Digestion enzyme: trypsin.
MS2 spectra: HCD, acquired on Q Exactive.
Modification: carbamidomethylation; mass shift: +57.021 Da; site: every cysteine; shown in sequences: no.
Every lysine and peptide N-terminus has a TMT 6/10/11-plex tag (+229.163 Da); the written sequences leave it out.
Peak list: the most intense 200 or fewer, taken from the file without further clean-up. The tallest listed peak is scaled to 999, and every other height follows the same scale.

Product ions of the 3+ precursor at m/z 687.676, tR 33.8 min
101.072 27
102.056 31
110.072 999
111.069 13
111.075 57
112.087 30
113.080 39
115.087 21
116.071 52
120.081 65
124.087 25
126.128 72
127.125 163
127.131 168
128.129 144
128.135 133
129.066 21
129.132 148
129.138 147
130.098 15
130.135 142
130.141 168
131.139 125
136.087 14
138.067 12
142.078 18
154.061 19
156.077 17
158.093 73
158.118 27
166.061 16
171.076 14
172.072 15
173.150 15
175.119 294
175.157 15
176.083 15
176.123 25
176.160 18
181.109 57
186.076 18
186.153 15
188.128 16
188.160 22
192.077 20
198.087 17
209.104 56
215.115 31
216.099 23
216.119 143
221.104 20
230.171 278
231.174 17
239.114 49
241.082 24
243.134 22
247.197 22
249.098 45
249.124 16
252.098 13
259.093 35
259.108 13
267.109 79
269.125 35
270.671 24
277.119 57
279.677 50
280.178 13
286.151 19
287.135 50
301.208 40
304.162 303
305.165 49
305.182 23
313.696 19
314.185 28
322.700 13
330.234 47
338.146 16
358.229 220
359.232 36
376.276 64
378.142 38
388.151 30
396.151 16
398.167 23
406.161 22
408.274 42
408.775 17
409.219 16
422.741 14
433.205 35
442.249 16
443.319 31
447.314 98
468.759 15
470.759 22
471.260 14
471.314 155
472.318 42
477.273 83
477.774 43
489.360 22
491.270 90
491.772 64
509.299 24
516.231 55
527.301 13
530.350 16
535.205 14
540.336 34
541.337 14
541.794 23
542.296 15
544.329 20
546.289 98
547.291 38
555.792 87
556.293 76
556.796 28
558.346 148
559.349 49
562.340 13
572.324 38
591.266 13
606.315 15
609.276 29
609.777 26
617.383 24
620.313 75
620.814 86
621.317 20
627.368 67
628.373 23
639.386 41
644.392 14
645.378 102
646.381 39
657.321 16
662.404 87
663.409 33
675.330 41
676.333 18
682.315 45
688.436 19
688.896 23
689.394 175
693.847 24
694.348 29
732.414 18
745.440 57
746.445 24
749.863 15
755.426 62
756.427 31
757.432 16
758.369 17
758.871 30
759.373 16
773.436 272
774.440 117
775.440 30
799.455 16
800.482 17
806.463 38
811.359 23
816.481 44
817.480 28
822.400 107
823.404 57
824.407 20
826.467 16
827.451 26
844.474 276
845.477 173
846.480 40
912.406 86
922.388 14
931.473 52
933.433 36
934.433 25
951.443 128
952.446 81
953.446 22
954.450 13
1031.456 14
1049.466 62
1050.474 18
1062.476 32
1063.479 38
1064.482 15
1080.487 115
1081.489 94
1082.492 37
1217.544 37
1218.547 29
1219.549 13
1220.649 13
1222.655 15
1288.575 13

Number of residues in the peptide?
15 residues long.

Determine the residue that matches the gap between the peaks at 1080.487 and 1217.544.
The step is 137.057; histidine (H) has residue mass 137.059 and matches it.

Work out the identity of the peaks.
y(1) +R (175.119) | y(2) +E (304.162) | y(3) +E (433.205) | y(4) +I (546.289) | y(5) +E (675.330) | y(6) +F (822.400) | y(7) +E (951.443) | y(8) +E (1080.487) | y(9) +H (1217.544) | y(9) 2+ (609.276) | y(10) +A (1288.575) | b(1) +Q (358.229) | b(2) +L (471.314) | b(3) +S (558.346) | b(4) +S (645.378) | b(5) +Q (773.436) | b(6) +A (844.474) | b(7) 2+ +H (491.270) | b(8) 2+ +E (555.792) | b(9) 2+ +E (620.313) | b(10) 2+ +F (693.847) | b(11) 2+ +E (758.369) | y(1)-NH3 (158.093) | y(2)-H2O (286.151) | y(2)-NH3 (287.135) | y(5)-H2O (657.321) | y(7)-H2O (933.433) | y(8)-H2O (1062.476) | b(3)-H2O (540.336) | b(4)-H2O (627.368) | b(5)-H2O (755.426) | b(6)-H2O (826.467) | b(6)-NH3 (827.451) | a(1) (330.234) | a(2) (443.319) | a(3) (530.350) | a(4) (617.383) | a(5) (745.440) | a(6) (816.481) | int AH-CO (181.109) | int SQ-H2O (198.087) | int AH (209.104) | int SQ (216.099) | int HE-CO (239.114) | int EE-H2O (241.082) | int EI (243.134) | int HE-H2O (249.098) | int EF-CO (249.124) | int EE (259.093) | int EF-H2O (259.108) | int HE (267.109) | int EF (277.119) | int AHE (338.146) | int HEE-H2O (378.142) | int EEF-H2O (388.151) | int HEE (396.151) | int EEF (406.161) | int EEFE (535.205) | Q immonium (101.072) | E immonium (102.056) | H immonium (110.072) | R-NH3 immonium (112.087) | F immonium (120.081) | intact tag (230.171) | reporter ion (126.128) | reporter ion (127.125) | reporter ion (127.131) | reporter ion (128.129) | reporter ion (128.135) | reporter ion (129.132) | reporter ion (129.138) | reporter ion (130.135) | reporter ion (130.141) | reporter ion (131.139) | H immonium isotope (111.075) | y(1) isotope (176.123) | intact tag isotope (231.174) | y(2) isotope (305.165) | b(1) isotope (359.232) | b(2) isotope (472.318) | b(7) 2+ isotope (491.772) | b(3)-H2O isotope (541.337) | y(4) isotope (547.291) | b(8) 2+ isotope (556.293) | b(8) 2+ 2nd isotope (556.796) | b(3) isotope (559.349) | y(9) 2+ isotope (609.777) | b(9) 2+ isotope (620.814) | b(9) 2+ 2nd isotope (621.317) | b(4)-H2O isotope (628.373) | b(4) isotope (646.381) | y(5) isotope (676.333) | b(10) 2+ isotope (694.348) | a(5) isotope (746.445) | b(5)-H2O isotope (756.427) | b(5)-H2O 2nd isotope (757.432) | b(11) 2+ isotope (758.871) | b(11) 2+ 2nd isotope (759.373) | b(5) isotope (774.440) | b(5) 2nd isotope (775.440) | a(6) isotope (817.480) | y(6) isotope (823.404) | y(6) 2nd isotope (824.407) | b(6) isotope (845.477) | b(6) 2nd isotope (846.480) | y(7)-H2O isotope (934.433) | y(7) isotope (952.446) | y(7) 2nd isotope (953.446) | y(7) 3rd isotope (954.450) | y(8)-H2O isotope (1063.479) | y(8)-H2O 2nd isotope (1064.482) | y(8) isotope (1081.489) | y(8) 2nd isotope (1082.492) | y(9) isotope (1218.547) | y(9) 2nd isotope (1219.549)

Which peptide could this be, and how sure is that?
QLSSQAHEEFEIEER
Est. probability: 99%

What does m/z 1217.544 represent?
The identity of the m/z 1217.544 peak is y(9): the last 9 residues (HEEFEIEER), charge 1+.

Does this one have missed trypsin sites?
No, none.

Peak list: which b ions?
b1, b2, b3, b4, b5, b6, b7, b8, b9, b10 and b11.